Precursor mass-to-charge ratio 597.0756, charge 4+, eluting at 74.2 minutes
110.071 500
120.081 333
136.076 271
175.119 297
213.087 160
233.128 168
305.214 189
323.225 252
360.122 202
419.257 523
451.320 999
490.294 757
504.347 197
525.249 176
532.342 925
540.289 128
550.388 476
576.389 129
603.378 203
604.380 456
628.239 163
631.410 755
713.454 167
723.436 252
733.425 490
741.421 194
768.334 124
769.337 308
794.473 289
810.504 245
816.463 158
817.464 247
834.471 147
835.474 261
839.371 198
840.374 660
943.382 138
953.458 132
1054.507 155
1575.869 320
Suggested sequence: [TMTpro]-LTFGAVTGPDPSEEAGTK[TMTpro]
Est. probability: 0.60
Peak identities:
ion	m/z
imm F	120.081
cleaved tag	305.214
y(1)	451.320
b(4)	723.436
b(5)	794.473

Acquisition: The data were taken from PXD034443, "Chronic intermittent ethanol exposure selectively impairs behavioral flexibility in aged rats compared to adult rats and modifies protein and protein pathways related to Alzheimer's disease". In terms of species, the sample is from Rattus norvegicus. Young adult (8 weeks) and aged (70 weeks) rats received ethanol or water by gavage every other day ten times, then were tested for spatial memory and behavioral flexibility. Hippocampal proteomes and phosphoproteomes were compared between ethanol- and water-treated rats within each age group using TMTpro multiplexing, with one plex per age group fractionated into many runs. Recorded for this sample: material: hippocampus; time: aged (70 weeks old at start); tmt mix: ethanol gavage and water gavage rats; fraction: 17. Proteolysis: trypsin. Run on Q Exactive HF.